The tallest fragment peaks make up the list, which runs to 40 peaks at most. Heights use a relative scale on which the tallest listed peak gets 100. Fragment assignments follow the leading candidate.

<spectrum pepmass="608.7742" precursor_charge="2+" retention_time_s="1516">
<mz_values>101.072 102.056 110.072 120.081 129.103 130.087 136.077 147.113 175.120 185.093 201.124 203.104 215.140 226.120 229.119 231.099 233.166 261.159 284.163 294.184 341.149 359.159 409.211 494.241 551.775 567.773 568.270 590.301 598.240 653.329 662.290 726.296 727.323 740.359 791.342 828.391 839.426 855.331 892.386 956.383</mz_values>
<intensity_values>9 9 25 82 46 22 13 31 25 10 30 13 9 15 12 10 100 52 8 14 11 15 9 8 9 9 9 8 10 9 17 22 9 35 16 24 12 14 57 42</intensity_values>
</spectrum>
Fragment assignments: 175.120 [y1] | 598.240 [y4] | 726.296 [y5] | 855.331 [y6] | 956.383 [y7] | 261.159 [b2] | 791.342 [y6-CH4SO] | 892.386 [y7-CH4SO] | 233.166 [a2] | 341.149 [int TEQ-H2O] | 359.159 [int TEQ] | 101.072 [Q immonium] | 102.056 [E immonium] | 120.081 [F immonium]
Best hit: FLTEQM[+15.9949]M[+15.9949]ER
Conf.: 0.99
Other candidates: none
Theoretical neutral mass: 1215.5264 Da
Precursor mass error: +6.1 ppm
Cleavages seen: 5 of 8
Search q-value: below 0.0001
Protein match: Cohesin subunit SA-1 (STAG1, Q8WVM7)
Location: 1029-1037
Residues whose order the peaks leave open: F1-L2, M6-E8

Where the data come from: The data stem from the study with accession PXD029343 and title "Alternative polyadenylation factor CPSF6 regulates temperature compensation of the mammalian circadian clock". This sample is of Homo sapiens origin. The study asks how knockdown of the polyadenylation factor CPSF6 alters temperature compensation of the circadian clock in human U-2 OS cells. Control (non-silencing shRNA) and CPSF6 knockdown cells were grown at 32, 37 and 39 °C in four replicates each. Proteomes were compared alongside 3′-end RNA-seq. Enzymatic digestion was performed using trypsin. Fragment spectra were generated by HCD and measured on Q Exactive HF.